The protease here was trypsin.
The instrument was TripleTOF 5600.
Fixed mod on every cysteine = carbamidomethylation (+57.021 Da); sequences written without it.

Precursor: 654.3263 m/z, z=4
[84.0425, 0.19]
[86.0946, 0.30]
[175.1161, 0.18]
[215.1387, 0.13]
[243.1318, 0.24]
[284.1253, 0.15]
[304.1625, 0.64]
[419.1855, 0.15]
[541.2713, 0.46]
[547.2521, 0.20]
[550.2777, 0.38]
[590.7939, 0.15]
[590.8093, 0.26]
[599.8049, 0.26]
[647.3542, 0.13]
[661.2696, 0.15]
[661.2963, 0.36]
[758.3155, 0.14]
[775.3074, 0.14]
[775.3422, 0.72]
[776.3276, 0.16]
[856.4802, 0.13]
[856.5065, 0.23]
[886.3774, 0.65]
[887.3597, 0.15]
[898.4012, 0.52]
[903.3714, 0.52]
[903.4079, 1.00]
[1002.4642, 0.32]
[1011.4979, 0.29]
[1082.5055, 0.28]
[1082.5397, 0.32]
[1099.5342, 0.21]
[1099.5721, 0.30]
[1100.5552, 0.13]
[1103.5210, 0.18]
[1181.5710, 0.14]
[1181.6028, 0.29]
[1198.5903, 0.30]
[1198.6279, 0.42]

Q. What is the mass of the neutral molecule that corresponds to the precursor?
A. Evaluating 4 × (m/z − 1.00728) gives 2613.276 Da.

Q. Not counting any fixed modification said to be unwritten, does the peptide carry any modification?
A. No modifications to list.

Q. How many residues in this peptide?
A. Number of residues: 23.

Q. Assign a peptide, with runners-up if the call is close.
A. QTDDLRGEIAVLEATVQNNQDER
Probability: 0.99

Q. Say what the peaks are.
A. y1 +R = 175.1161, y2 +E = 304.1625, y3 +D = 419.1855, y4 +Q = 547.2521, y5 +N = 661.2963, y6 +N = 775.3422, y7 +Q = 903.4079, y8 +V = 1002.4642, y9 +T = 1103.5210, b10 = 1099.5342, b10++ = 550.2777, b11 +V = 1198.5903, b11++ = 599.8049, y6-NH3 = 758.3155, y7-NH3 = 886.3774, b8-NH3 = 898.4012, b10-NH3 = 1082.5055, b10-H2O++ = 541.2713, b11-NH3 = 1181.5710, b11-H2O++ = 590.7939, b12-H2O++ = 647.3542, Imm-L/I = 86.0946

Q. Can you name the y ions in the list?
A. y1, y2, y3, y4, y5, y6, y7, y8 and y9.

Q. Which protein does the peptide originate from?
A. Early endosome antigen 1 (EEA1, Q15075), residues 1270 to 1292.

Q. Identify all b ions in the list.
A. b10 and b11.

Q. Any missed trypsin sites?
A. Total missed: 1 (after R6).